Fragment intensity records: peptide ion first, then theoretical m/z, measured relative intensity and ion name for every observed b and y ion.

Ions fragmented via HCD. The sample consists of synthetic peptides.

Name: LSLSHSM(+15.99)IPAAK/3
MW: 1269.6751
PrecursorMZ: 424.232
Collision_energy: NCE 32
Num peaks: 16
147.113 569 y1
201.123 509 b2
218.150 390 y2
289.187 170 y3
386.240 999 y4
435.729 579 y8^2+
479.245 589 y9^2+
499.324 70 y5
535.787 210 y10^2+
538.298 60 b5
579.303 559 y11^2+
646.359 70 y6
733.391 609 y7
772.366 330 b7
870.450 60 y8
957.482 160 y9

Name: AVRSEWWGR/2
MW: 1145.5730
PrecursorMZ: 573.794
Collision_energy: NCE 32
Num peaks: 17
171.113 330 b2
175.119 799 y1
232.140 170 y2
327.214 280 b3
365.188 30 b6^2+
414.246 80 b4
418.220 260 y3
486.738 20 b8^2+
488.741 140 y7^2+
538.275 80 y8^2+
543.289 649 b5
604.299 699 y4
729.368 599 b6
733.342 240 y5
820.374 999 y6
915.447 350 b7
972.469 440 b8

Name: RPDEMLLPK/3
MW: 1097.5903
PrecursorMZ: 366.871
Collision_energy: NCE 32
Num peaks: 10
147.113 190 y1
244.166 999 y2
254.161 130 b2
357.250 190 y3
369.188 470 b3
470.334 120 y4
498.231 649 b4
601.374 20 y5
629.271 220 b5
742.355 50 b6

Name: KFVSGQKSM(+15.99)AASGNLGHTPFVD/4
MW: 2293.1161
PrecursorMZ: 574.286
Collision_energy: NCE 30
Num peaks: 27
134.045 999 y1
233.113 230 y2
276.171 100 b2
375.239 90 b3
443.227 20 y8^2+
505.260 50 b9^2+
519.293 20 b5
540.779 80 b10^2+
572.954 180 b17^3+
576.298 100 b11^2+
592.618 130 y17^3+
606.637 529 b18^3+
619.814 30 b12^2+
638.988 150 b19^3+
647.351 40 b6
648.324 50 b13^2+
688.011 769 b20^3+
705.346 90 b14^2+
721.034 50 b21^3+
761.888 40 b15^2+
772.362 40 y7
775.446 30 b7
790.398 60 b16^2+
858.928 90 b17^2+
885.446 40 y8
909.452 140 b18^2+
1031.512 90 b20^2+

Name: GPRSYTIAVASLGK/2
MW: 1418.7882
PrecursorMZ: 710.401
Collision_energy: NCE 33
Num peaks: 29
147.113 290 y1
155.081 20 b2
204.134 999 y2
311.183 60 b3
317.218 370 y3
388.208 70 b7^2+
398.215 20 b4
404.250 390 y4
423.727 370 b8^2+
473.261 280 b9^2+
475.287 300 y5
508.780 130 b10^2+
552.296 50 b11^2+
561.278 30 b5
574.356 80 y6
633.364 10 y12^2+
645.393 80 y7
662.326 70 b6
758.477 10 y8
775.410 160 b7
846.447 589 b8
859.525 30 y9
945.515 340 b9
1016.552 330 b10
1022.588 20 y10
1103.584 360 b11
1109.620 30 y11
1216.668 250 b12
1273.690 170 b13

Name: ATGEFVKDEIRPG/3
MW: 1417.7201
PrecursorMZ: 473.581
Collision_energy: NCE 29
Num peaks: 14
173.092 230 y2
329.193 50 y3
407.725 130 y7^2+
442.277 110 y4
457.259 80 y8^2+
530.793 230 y9^2+
571.320 80 y5
595.314 100 y10^2+
623.825 999 y11^2+
674.349 420 y12^2+
686.347 240 y6
814.442 230 y7
913.510 60 y8
1060.579 20 y9